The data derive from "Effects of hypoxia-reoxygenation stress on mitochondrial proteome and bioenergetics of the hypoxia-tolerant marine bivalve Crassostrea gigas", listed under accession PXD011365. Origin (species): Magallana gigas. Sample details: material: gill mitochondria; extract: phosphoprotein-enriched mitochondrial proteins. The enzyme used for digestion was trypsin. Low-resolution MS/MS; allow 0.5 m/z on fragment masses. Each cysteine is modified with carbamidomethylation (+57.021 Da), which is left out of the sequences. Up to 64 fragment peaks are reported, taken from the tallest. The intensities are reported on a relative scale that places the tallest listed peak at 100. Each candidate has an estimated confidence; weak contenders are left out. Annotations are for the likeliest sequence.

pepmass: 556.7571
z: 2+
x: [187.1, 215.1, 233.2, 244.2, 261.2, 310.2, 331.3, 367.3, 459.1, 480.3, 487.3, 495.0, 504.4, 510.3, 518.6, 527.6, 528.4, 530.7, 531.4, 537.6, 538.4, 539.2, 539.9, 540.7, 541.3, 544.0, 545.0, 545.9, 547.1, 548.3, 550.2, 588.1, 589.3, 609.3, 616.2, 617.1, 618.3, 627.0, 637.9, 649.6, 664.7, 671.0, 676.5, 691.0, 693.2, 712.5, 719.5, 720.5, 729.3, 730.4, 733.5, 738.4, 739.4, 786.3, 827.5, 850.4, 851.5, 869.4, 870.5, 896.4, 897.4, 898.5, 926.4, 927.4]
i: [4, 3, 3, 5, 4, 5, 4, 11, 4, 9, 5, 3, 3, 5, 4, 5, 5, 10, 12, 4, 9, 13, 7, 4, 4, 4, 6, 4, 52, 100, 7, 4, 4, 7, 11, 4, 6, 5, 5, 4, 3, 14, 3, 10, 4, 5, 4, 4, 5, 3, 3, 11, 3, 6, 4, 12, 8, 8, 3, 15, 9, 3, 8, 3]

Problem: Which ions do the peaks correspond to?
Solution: 738.4 (y6+) | 367.3 (y3+) | 480.3 (y4+) | 869.4 (y7+) | 926.4 (y8+) | 609.3 (y5+) | 310.2 (y2+) | 244.2 (b2+) | 927.4 (y8+ 13C) | 870.5 (y7+ 13C) | 739.4 (y6+ 13C)

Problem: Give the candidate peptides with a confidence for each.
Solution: WGMEELGYK 0.99

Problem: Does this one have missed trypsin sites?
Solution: There are none.

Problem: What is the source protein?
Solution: Glucose-methanol-choline oxidoreductase N-terminal domain-containing protein (A0A8W8J255), residues 200 to 208; it is shared, with other genes numbering 2.